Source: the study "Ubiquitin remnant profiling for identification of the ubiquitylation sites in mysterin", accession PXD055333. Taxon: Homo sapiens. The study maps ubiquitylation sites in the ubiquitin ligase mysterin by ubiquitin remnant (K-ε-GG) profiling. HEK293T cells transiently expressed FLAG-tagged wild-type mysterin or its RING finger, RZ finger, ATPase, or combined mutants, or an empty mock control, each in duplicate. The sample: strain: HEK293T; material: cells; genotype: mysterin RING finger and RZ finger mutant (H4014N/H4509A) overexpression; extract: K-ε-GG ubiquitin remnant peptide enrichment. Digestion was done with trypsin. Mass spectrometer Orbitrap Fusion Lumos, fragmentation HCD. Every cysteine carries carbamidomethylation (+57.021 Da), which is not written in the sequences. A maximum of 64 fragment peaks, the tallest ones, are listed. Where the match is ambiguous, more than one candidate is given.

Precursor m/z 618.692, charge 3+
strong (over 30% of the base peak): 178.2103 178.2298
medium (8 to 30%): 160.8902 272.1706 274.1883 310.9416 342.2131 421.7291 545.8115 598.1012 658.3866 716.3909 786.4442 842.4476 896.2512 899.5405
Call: FK[GG]VPQQILQGLVDVR
Confidence: good
Modifications: a diglycine remnant of ubiquitin on K2 | Explained intensity: 33% | Backbone bonds with an ion: 5 of 14 | Observed mass: 1853.054 Da | Stretches of unproven order: F1-Q6, G10-D13, V14-R15
Explained peaks: y2 274.1883; b6++ 421.7291; y6 658.3866; y7 786.4442; b6 842.4476; y8 899.5405